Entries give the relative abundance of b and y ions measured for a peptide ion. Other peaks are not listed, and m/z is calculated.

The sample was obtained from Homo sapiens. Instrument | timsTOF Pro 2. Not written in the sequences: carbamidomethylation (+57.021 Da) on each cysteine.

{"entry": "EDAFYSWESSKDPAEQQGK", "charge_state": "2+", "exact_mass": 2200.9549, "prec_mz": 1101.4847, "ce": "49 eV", "masses": [460.251, 626.246, 713.278, 757.384, 872.411, 1000.506, 1028.400, 1087.538, 1174.570, 1303.612, 1445.586, 1489.692], "heights": [839, 531, 999, 440, 839, 391, 545, 245, 468, 342, 328, 517], "assignment": ["y4", "b5", "b6", "y7", "y8", "y9", "b8", "y10", "y11", "y12", "b12", "y13"]}

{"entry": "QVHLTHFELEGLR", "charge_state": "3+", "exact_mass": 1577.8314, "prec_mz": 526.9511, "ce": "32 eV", "masses": [474.267, 496.751, 500.764, 587.351, 646.325, 716.384, 716.394, 863.452, 863.462, 1000.521, 1101.569, 1214.653], "heights": [579, 574, 929, 691, 112, 999, 350, 261, 406, 266, 448, 182], "assignment": ["y4", "b8 2+", "y8 2+", "y5", "b11 2+", "b6", "y6", "b7", "y7", "y8", "y9", "y10"]}

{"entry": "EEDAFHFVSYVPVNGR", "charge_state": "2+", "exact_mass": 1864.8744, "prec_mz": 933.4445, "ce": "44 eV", "masses": [346.183, 374.119, 445.157, 542.305, 592.225, 641.373, 729.284, 804.436, 876.352, 891.468, 975.421, 990.537, 1062.453, 1137.605, 1274.664, 1324.584], "heights": [507, 204, 486, 544, 471, 544, 999, 288, 669, 800, 722, 277, 345, 52, 309, 382], "assignment": ["y3", "b3", "b4", "y5", "b5", "y6", "b6", "y7", "b7", "y8", "b8", "y9", "b9", "y10", "y11", "b11"]}